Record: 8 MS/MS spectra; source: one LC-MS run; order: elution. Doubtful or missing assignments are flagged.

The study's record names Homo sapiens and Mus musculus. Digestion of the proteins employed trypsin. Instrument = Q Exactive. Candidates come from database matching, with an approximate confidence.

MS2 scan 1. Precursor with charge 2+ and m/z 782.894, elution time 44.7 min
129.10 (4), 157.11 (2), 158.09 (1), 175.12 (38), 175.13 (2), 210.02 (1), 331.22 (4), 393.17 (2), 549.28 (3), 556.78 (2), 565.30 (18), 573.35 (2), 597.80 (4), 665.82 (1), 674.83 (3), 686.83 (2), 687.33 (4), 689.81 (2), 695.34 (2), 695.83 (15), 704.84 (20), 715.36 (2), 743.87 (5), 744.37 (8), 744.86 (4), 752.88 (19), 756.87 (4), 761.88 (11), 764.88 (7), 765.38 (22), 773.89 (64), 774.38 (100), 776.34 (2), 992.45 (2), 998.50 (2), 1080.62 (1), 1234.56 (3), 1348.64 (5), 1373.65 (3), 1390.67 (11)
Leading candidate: QLERENAELERR, carrying a sodium ion in place of a proton (+21.982 Da) at an undetermined site (tentative, 40%)
Fragment annotation: y(1)-H2O+ at 157.11 | y(1)-NH3+ at 158.09 | y(1)+ at 175.12 | y(2)+ at 331.22 | b(3)+ at 393.17 | b(4)+ at 549.28 | y(4)+ at 573.35 | b(11)-H2O++ at 686.83 | b(11)-NH3++ at 687.33 | b(11)++ at 695.83 | precursor-H2O++ at 773.89 | precursor-NH3++ at 774.38 | b(8)+ at 992.45 | y(8)-H2O+ at 998.50 | b(10)+ at 1234.56 | b(11)-NH3+ at 1373.65 | b(11)+ at 1390.67

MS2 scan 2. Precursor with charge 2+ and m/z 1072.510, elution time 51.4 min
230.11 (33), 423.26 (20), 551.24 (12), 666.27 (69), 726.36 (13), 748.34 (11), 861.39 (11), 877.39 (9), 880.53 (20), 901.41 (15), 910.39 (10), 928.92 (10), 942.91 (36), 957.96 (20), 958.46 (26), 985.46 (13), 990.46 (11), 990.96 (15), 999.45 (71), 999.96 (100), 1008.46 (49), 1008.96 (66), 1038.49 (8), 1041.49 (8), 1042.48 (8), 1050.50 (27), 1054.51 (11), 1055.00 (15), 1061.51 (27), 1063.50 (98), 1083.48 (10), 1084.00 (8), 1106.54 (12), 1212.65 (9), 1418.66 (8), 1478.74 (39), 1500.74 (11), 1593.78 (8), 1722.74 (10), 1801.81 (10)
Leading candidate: TQLGEDHEKTKESSEYLK and a sodium ion in place of a proton (+21.982 Da), position not fixed by the fragments (fairly confident, 90%)
Fragment annotation: b(2)+ at 230.11 | y(3)+ at 423.26 | y(6)+ at 726.36 | b(15)++ at 861.39 | y(7)+ at 877.39 | y(15)++ at 901.41 | b(8)+ at 910.39 | b(16)++ at 942.91 | y(16)++ at 957.96 | y(16)++ M+1 at 958.46 | b(17)-H2O++ at 990.46 | b(17)-NH3++ at 990.96 | b(17)++ at 999.45 | b(17)++ M+1 at 999.96 | b(9)+ at 1038.49 | precursor-H2O++ at 1063.50 | y(9)+ at 1106.54 | b(12)+ at 1418.66 | y(12)+ at 1500.74 | y(15)+ at 1801.81

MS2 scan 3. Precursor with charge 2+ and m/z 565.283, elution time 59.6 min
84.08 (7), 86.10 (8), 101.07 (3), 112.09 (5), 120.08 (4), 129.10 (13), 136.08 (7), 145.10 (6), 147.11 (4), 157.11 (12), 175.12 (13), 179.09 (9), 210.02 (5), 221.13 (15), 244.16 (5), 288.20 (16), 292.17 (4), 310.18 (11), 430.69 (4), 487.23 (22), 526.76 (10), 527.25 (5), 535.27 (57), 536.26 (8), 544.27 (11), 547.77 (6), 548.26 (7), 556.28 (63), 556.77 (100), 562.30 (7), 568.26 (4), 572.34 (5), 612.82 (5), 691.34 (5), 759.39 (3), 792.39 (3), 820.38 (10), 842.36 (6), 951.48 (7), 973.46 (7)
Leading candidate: RLYEEEIR and a sodium ion in place of a proton (+21.982 Da), position not fixed by the fragments (fairly confident, 90%)
Fragment annotation: immonium L/I at 86.10 | immonium R-NH3 at 112.09 | immonium Y at 136.08 | y(1)-H2O+ at 157.11 | y(1)+ at 175.12 | y(2)+ at 288.20 | y(6)++ at 430.69 | y(7)++ at 487.23 | precursor-H2O++ at 556.28 | precursor-NH3++ at 556.77 | b(4)+ at 562.30 | y(4)+ at 568.26 | b(5)+ at 691.34 | b(6)+ at 842.36 | y(7)+ at 973.46

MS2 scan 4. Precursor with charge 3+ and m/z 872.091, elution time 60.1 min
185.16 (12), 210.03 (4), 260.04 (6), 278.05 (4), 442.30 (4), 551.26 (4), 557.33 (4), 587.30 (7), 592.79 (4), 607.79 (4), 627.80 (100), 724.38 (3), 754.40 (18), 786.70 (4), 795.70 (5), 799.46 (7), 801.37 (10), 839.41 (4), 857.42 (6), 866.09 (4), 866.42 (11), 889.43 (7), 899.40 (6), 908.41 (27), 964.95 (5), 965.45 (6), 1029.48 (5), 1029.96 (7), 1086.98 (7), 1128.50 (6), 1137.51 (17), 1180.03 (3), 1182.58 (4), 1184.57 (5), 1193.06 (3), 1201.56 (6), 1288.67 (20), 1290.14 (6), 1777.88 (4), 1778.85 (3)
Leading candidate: VIKTDELPAAAPADSAREHGSQAGGK + a potassium ion in place of a proton (+37.956 Da) (site open) (tentative, 40%)
Fragment annotation: a(2)+ at 185.16 | b(4)+ at 442.30 | b(5)+ at 557.33 | y(12)++ at 592.79 | b(7)+ at 799.46 | y(24)+++ at 801.37 | precursor-H2O+++ at 866.09 | precursor-NH3+++ at 866.42 | y(19)-H2O++ at 899.40 | y(19)++ at 908.41 | y(20)++ at 964.95 | y(20)++ M+1 at 965.45 | y(21)++ at 1029.48 | y(22)++ at 1086.98 | y(23)-H2O++ at 1128.50 | y(23)++ at 1137.51 | y(12)+ at 1184.57 | y(24)++ at 1201.56

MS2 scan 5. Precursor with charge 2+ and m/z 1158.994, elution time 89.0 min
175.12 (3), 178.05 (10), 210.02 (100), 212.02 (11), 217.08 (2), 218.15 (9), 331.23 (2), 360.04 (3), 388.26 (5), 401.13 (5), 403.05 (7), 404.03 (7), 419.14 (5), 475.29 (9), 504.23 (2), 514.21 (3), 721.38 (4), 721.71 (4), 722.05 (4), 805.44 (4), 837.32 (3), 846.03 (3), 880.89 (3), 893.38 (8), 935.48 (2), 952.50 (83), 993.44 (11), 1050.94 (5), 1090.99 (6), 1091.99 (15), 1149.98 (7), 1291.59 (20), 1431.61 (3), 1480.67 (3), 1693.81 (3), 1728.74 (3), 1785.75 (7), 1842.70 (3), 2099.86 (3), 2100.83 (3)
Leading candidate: SEDSIGPEAGC[+57.0215]EEEGSSVSGLAK, carrying a sodium ion in place of a proton (+21.982 Da) at an undetermined site (fairly confident, 90%)
Fragment annotation: b(2)+ at 217.08 | y(2)+ at 218.15 | y(3)+ at 331.23 | y(4)+ at 388.26 | b(4)-H2O+ at 401.13 | b(4)+ at 419.14 | y(5)+ at 475.29 | b(5)-H2O+ at 514.21 | y(9)+ at 805.44 | b(8)+ at 837.32 | y(18)++ at 893.38 | y(20)++ at 993.44 | y(21)++ at 1050.94 | precursor-H2O++ at 1149.98 | y(15)+ at 1480.67 | y(17)+ at 1728.74 | y(18)+ at 1785.75 | b(18)+ at 1842.70 | b(21)+ at 2099.86

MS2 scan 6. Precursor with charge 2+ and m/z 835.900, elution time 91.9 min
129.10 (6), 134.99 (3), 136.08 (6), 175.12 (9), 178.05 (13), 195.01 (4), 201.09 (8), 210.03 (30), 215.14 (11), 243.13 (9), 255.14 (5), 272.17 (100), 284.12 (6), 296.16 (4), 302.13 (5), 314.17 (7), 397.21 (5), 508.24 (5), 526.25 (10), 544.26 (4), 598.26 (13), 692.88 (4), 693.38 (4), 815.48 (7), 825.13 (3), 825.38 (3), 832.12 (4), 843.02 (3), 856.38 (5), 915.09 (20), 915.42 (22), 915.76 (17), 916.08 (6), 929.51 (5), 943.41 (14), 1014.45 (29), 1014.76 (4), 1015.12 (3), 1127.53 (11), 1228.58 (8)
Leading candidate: ELAETIASDD[-18.0106]GTVDPR (doubtful, 25%); alternatively ELAETIASD[-18.0106]DGTVDPR (doubtful, 25%); alternatively ELAETIASDDGTVD[-18.0106]PR (doubtful, 25%); alternatively ELAETIASDDGT[-18.0106]VDPR (doubtful, 15%)
These differ only in where the modification sits.
Fragment annotation (best match): y(1)+ at 175.12 | int(AE) at 201.09 | a(2)+ at 215.14 | b(2)+ at 243.13 | y(2)-NH3+ at 255.14 | y(2)+ at 272.17 | int(AET-H2O) at 284.12 | b(3)-H2O+ at 296.16 | int(AET) at 302.13 | b(3)+ at 314.17 | b(5)-H2O+ at 526.25 | b(5)+ at 544.26 | y(8)+ at 856.38 | y(9)+ at 943.41 | y(10)+ at 1014.45 | y(11)+ at 1127.53 | y(12)+ at 1228.58

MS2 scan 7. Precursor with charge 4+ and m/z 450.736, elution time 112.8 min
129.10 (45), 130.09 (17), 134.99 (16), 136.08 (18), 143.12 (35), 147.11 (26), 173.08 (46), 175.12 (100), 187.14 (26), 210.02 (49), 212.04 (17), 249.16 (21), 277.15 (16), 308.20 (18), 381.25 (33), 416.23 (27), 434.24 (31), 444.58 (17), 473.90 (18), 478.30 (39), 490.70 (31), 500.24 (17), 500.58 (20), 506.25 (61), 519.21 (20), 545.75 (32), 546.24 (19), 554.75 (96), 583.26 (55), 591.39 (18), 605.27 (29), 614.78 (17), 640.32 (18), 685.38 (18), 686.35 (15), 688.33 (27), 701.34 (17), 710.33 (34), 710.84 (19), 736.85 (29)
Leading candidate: LGLPPLTPEQQEALQK plus a calcium ion in place of two protons (+37.947 Da), site not determined (doubtful, 35%)
Fragment annotation: y(1)-H2O+ at 129.10 | y(1)-NH3+ at 130.09 | a(2)+ at 143.12 | y(1)+ at 147.11 | int(LPP) at 308.20 | b(4)+ at 381.25 | b(5)+ at 478.30 | y(9)-H2O++ at 545.75 | y(9)-NH3++ at 546.24 | y(9)++ at 554.75 | b(6)+ at 591.39 | y(10)++ at 605.27 | y(12)-H2O++ at 701.34

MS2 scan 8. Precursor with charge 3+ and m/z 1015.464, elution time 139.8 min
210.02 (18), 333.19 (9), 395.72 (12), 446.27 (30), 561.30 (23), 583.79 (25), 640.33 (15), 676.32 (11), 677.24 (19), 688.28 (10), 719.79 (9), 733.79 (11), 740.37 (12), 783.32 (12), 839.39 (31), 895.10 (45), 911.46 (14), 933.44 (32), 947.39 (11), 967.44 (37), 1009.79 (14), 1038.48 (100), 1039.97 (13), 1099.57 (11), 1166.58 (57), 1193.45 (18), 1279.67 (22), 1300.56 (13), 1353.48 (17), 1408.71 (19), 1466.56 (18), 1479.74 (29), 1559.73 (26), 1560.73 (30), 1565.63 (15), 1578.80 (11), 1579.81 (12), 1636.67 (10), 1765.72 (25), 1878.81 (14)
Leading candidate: MDNSRDLN[+0.9840]MDC[+57.0215]IVAEIKAQYDDIASR (tentative, 50%); alternatively MDN[+0.9840]SRDLNMDC[+57.0215]IVAEIKAQYDDIASR (tentative, 45%)
These differ only in where the modification sits.
Fragment annotation (best match): y(3)+ at 333.19 | y(4)+ at 446.27 | y(5)+ at 561.30 | y(10)++ at 583.79 | y(11)++ at 640.33 | y(6)+ at 676.32 | b(11)++ at 677.24 | b(12)++ at 733.79 | y(13)++ at 740.37 | b(13)++ at 783.32 | y(7)+ at 839.39 | y(24)+++ at 933.44 | b(8)+ at 947.39 | y(8)+ at 967.44 | precursor-NH3+++ at 1009.79 | y(9)+ at 1038.48 | y(10)+ at 1166.58 | b(10)+ at 1193.45 | y(11)+ at 1279.67 | b(11)+ at 1353.48 | y(12)+ at 1408.71 | b(12)+ at 1466.56 | y(13)+ at 1479.74 | b(13)+ at 1565.63 | y(14)+ at 1578.80 | y(14)+ M+1 at 1579.81 | b(14)+ at 1636.67 | b(15)+ at 1765.72 | b(16)+ at 1878.81